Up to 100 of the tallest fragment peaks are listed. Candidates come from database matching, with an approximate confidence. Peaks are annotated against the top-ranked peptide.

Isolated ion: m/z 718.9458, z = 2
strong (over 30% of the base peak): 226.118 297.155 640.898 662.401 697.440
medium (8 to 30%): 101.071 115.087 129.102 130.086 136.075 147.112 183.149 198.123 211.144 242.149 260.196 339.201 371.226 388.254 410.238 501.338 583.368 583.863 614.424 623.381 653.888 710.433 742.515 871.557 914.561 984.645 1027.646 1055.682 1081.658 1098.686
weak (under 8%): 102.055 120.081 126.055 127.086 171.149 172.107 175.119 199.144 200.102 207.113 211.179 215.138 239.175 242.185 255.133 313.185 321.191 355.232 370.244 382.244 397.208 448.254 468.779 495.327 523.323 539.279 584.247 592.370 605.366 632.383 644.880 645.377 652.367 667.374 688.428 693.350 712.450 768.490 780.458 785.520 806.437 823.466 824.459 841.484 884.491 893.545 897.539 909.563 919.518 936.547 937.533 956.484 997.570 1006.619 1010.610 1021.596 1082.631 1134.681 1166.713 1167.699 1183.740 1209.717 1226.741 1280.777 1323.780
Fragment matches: 147.112 y1 +K | 260.196 y2 +L | 388.254 y3 +Q | 501.338 y4 +L | 614.424 y5 +I | 785.520 y6 +K(+43.01) | 914.561 y7 +E | 1027.646 y8 +L | 1098.686 y9 +A | 1226.741 y10 +Q | 662.401 y11^2 +P | 211.144 b2 +IP | 339.201 b3 +Q | 410.238 b4 +A | 523.323 b5 +L | 652.367 b6 +E | 823.466 b7 +K(+43.01) | 936.547 b8 +I | 468.779 b8^2 | 129.102 y1-18 | 130.086 y1-17 | 242.185 y2-18 | 370.244 y3-18 | 371.226 y3-17 | 768.490 y6-17 | 897.539 y7-17 | 1081.658 y9-17 | 1209.717 y10-17 | 605.366 y10-17^2 | 653.888 y11-17^2 | 321.191 b3-18 | 806.437 b7-17 | 919.518 b8-17 | 183.149 a2 | 382.244 a4 | 495.327 a5 | 710.433 prec-17^2 | 297.155 int. PQA | 313.185 int. QAL | 355.232 int. ILQ | 539.279 int. PQALE | 101.071 Imm-Q | 102.055 Imm-E
Interpretation: IPQALEK(+43.01)ILQLK (confident)
Modifications: carbamylation on K7 | Calculated mass: 1435.8763 Da | Error: +0.6 ppm | Share of listed intensity explained: 49% | Source protein: Splicing factor 3B subunit 2 (SF3B2, Q13435) | Residues whose order the peaks leave open: none

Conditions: Material from Homo sapiens was analysed. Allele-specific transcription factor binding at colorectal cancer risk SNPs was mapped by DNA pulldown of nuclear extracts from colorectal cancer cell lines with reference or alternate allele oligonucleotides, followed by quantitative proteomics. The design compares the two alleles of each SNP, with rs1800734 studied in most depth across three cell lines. Recorded for this sample: strain: LoVo. Digestion: trypsin. Spectra were acquired by HCD fragmentation.